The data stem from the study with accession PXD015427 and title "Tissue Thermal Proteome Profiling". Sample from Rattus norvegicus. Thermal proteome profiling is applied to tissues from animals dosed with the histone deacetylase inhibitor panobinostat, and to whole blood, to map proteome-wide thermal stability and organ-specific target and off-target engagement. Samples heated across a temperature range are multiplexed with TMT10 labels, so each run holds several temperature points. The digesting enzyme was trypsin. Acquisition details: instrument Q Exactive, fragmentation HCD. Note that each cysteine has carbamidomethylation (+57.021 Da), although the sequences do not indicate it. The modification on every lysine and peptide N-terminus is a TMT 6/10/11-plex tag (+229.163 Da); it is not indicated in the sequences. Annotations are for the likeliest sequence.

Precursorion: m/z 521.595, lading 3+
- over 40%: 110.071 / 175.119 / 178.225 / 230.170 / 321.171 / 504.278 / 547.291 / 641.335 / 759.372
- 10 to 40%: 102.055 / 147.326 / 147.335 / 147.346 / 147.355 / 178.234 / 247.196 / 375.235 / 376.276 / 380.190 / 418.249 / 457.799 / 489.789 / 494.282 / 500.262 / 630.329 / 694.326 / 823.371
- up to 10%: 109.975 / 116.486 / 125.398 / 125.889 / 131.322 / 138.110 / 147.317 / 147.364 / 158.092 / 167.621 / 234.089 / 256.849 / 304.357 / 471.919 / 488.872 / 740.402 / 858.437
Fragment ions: 175.119 y(1), 375.235 y(3), 504.278 y(4), 641.335 y(5), 321.171 y(5)++, 740.402 y(6), 418.249 b(2), 547.291 b(3), 694.326 b(4), 823.371 b(5), 158.092 y(1)-NH3, 630.329 b(4)-CH4SO, 759.372 b(5)-CH4SO, 858.437 b(6)-CH4SO, 500.262 parent-CH4SO+++, 380.190 internal-HEL, 102.055 imm. E, 110.071 imm. H, 230.170 whole tag
Best match: STEM(+15.99)EVHELSR
Posterior probability: 99%
Competing matches: n/a
PTMs: oxidation on M4
Elemental formula: C61[13C]4H108N17[15N]O24S
Matched intensity: 66%
Cleavages seen: 8 of 10
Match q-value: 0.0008
From protein: Phosphatase and actin regulator 1 (Phactr1, P62024)
Location: 562-572
Species: Rattus norvegicus